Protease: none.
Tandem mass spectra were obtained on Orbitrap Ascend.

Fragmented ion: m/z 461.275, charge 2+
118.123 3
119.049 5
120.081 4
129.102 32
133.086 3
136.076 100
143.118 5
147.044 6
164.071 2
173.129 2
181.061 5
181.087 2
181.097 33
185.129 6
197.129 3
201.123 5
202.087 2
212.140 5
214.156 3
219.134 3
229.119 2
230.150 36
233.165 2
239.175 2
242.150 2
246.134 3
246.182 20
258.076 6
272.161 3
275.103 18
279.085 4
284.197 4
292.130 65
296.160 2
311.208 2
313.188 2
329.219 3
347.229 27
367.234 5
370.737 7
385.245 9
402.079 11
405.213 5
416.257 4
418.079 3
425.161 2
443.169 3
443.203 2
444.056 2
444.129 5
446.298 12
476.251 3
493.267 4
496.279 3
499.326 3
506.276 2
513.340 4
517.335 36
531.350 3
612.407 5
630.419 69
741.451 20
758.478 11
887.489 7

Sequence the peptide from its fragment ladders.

The neutral mass is 920.535 Da for the 2+ precursor at m/z 461.275.

y series read C-terminus first; origin at water plus a proton (19.018):
y2 246.182: +227.164 = perhaps K + V (order unknown)
y3 347.229: +101.047 = T
y4 446.298: +99.069 = V
y5 517.335: +71.037 = A
y6 630.419: +113.084 = L/I
y7 758.478: +128.059 = Q
Between the last y ion and the whole peptide (MH+): 163.06 = Y

b ions: N-terminus first, starting mass one proton (1.007):
b2 292.130: +291.123 = perhaps Q + Y (order unknown)
b3 405.213: +113.083 = L/I
b4 476.251: +71.038 = A

Reading, N- to C-terminus: YQLAVT[gap 227.164] (unresolved stretches are given as masses). Any L could be I.

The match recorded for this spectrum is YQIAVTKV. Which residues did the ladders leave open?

KV weighs 227.163, for the gap of 227.164.
Calculated mass 920.533 Da; observed 920.535 Da.

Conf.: probable
Next best: YQLAVTKV (unlikely)
Annotated peaks (top candidate):
- 136.076: imm Y
- 173.129: internal VT-28
- 185.129: internal IA
- 201.123: internal VT
- 212.140: internal TK-18
- 214.156: internal QI-28
- 230.150: internal TK
- 242.150: internal QI
- 246.182: y2
- 272.161: internal AVT
- 275.103: b2-17
- 284.197: internal IAV
- 292.130: b2
- 313.188: internal QIA
- 329.219: y3-18
- 347.229: y3
- 370.737: y7-18(2+)
- 385.245: internal IAVT
- 405.213: b3
- 446.298: y4
- 476.251: b4
- 499.326: y5-18
- 517.335: y5
- 612.407: y6-18
- 630.419: y6
- 741.451: y7-17
- 758.478: y7